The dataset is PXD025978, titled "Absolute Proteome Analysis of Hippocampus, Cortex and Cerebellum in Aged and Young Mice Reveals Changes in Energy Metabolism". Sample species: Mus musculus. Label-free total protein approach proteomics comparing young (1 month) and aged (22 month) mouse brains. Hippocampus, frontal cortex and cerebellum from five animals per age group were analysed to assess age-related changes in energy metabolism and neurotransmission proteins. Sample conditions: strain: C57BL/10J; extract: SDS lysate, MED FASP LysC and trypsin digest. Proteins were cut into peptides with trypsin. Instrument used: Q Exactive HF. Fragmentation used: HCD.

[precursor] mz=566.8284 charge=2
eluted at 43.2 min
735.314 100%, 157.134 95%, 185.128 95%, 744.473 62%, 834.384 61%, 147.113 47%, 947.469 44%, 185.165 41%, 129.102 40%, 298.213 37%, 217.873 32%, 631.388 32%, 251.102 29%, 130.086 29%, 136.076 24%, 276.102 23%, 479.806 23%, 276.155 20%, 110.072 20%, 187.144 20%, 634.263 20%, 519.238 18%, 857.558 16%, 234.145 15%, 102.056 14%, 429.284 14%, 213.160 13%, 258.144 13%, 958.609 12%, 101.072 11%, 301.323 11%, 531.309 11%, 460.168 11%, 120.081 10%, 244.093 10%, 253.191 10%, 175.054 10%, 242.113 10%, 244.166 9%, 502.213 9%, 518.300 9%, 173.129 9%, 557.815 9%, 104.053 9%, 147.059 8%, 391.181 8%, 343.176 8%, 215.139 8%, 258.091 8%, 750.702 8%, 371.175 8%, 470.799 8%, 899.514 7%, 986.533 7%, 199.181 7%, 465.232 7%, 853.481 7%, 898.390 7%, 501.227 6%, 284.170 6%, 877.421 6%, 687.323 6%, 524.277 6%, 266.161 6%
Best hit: ACTILLRGASK (prob. 99%)
Modified residues: none
Cleavages seen: 8 of 10
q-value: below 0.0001
From protein: T-complex protein 1 subunit gamma (Cct3, P80318)
Residues: 371-381
Residues whose order the peaks leave open: R7-A9
Ions assigned:
129.10  y(1)-H2O
130.09  y(1)-NH3
147.06  a(2)
147.11  y(1)
175.05  b(2)
234.15  y(2)
258.09  b(3)-H2O
276.10  b(3)
371.18  b(4)-H2O
429.28  y(8)++
470.80  y(9)-H2O++
479.81  y(9)++
518.30  y(5)
531.31  y(10)++
631.39  y(6)
744.47  y(7)
857.56  y(8)
899.51  b(9)
958.61  y(9)
Apparently also in the isolation window: ALLVTDQDEK [z=2] - b(2) 185.13, y(2) 276.16, b(3) 298.21, y(3) 391.18, y(4) 519.24, y(5) 634.26, y(6) 735.31, y(7) 834.38, y(8) 947.47